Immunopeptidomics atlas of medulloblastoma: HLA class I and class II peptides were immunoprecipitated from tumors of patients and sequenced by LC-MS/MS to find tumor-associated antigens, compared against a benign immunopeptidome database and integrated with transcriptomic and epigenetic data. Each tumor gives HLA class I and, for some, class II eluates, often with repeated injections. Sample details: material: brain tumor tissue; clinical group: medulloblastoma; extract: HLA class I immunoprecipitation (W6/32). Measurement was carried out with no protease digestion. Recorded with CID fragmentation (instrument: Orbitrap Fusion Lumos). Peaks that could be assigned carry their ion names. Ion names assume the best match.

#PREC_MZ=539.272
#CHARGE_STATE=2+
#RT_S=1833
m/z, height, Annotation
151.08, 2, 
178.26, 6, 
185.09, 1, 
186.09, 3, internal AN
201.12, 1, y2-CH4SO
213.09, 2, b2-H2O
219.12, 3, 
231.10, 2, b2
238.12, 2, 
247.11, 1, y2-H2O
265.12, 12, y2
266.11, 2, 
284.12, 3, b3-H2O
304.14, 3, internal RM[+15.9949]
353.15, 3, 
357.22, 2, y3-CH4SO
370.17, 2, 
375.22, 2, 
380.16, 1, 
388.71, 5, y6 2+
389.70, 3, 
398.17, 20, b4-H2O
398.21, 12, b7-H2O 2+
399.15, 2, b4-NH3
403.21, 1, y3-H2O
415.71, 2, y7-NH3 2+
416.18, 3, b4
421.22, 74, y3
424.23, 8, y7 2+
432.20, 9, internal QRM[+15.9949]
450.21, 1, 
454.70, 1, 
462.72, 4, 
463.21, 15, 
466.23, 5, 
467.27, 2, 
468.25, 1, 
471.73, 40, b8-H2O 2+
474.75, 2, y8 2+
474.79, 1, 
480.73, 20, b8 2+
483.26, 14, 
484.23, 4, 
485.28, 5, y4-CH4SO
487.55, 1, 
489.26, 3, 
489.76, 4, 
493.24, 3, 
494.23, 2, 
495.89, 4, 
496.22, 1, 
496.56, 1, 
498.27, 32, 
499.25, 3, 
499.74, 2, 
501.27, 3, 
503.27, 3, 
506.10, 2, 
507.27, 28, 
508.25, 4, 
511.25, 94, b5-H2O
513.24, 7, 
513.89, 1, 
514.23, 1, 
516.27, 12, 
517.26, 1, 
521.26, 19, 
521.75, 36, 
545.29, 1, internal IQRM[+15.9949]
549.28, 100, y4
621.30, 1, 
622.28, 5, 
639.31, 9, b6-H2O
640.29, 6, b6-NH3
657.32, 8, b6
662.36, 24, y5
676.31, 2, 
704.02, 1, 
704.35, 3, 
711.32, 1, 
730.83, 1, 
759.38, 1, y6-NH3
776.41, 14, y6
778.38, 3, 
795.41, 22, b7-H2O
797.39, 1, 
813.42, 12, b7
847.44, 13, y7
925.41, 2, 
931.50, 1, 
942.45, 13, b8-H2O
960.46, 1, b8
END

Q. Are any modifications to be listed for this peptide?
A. Yes; oxidation on M8.

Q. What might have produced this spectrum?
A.
* ETANIQRM[+15.9949]V [0.99]

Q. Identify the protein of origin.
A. Synaptopodin-2 (SYNPO2, Q9UMS6), residues 575 to 583.

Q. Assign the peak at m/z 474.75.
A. mz=474.75; ion=y8 2+; description=the last 8 residues (TANIQRMV), charge 2+

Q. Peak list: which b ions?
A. b2, b4, b6, b7 and b8.

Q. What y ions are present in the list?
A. y2, y3, y4, y5, y6, y7 and y8.